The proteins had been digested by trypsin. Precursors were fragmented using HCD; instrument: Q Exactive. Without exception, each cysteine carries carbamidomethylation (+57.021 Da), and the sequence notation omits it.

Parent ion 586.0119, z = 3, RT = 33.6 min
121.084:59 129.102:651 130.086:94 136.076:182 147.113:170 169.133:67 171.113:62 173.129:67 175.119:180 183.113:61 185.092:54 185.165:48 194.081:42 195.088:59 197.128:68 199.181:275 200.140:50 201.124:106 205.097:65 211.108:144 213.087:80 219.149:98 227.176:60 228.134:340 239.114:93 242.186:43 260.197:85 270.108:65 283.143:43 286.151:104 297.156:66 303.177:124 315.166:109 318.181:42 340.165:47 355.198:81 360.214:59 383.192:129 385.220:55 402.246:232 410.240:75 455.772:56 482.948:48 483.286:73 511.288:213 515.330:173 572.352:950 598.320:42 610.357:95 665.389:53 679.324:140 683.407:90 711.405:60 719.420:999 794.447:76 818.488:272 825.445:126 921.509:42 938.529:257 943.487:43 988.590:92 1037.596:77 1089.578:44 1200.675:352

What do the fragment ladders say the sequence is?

Converting the precursor at m/z 586.0119 (3+) to neutral mass gives 1755.014 Da.

Series: y; read from: C-terminus; start: water plus a proton (19.018):
y1 175.119: +156.101 = R
y2 303.177: +128.058 = Q
y3 402.246: +99.069 = V
y4 515.330: +113.084 = L/I
y5 572.352: +57.022 = G
y6 719.420: +147.068 = F
y7 818.488: +99.068 = V
y9 988.590: +170.102 = a gap consistent with A + V, or G + L/I
y11 1200.675: +212.085 = a gap consistent with D + P
Gap from the last y ion to MH+: 555.35 = unidentified residues

b ladder (N-terminus first), start = proton (1.007):
b2 228.134: +227.127 = a gap consistent with A + R, or L/I + N, or Q + V
b3 315.166: +87.032 = S
b ion 825.445: +510.279 = unidentified residues
b ion 938.529: +113.084 = L/I
b ion 1037.596: +99.067 = V

Across the two ladders, b 315.166 to the complement of y 1200.675: 241.19 = a gap consistent with K + L/I
Across the two ladders, b 825.445 to the complement of y 988.590: 57.01 = G

These steps get as far as <227.127>S<241.19><212.085>GLVFGLVQR, leaving the gaps open. Read L as L or I.

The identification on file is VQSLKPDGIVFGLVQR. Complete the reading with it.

227.127: VQ, 227.127 by calculation
241.19: LK, 241.179 by calculation
212.085: PD, 212.080 by calculation
The peptide's calculated mass is 1755.004 Da.

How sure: confident
Peak identities:
- internal GI, 171.113
- internal SL-CO, 173.129
- y1, 175.119
- internal SL-H2O, 183.113
- internal PD-CO, 185.092
- a2, 200.140
- internal SL, 201.124
- internal FG, 205.097
- b2-NH3, 211.108
- internal PD, 213.087
- b2, 228.134
- internal LK, 242.186
- internal PDG, 270.108
- y2-NH3, 286.151
- b3-H2O, 297.156
- y2, 303.177
- b3, 315.166
- internal FGL, 318.181
- y6(2+), 360.214
- internal PDGI, 383.192
- y3-NH3, 385.220
- y3, 402.246
- b4-H2O, 410.240
- y4, 515.330
- y5, 572.352
- y6, 719.420
- y7, 818.488
- b8, 825.445
- b9-NH3, 921.509
- b9, 938.529
- y9, 988.590
- b10, 1037.596
- y11, 1200.675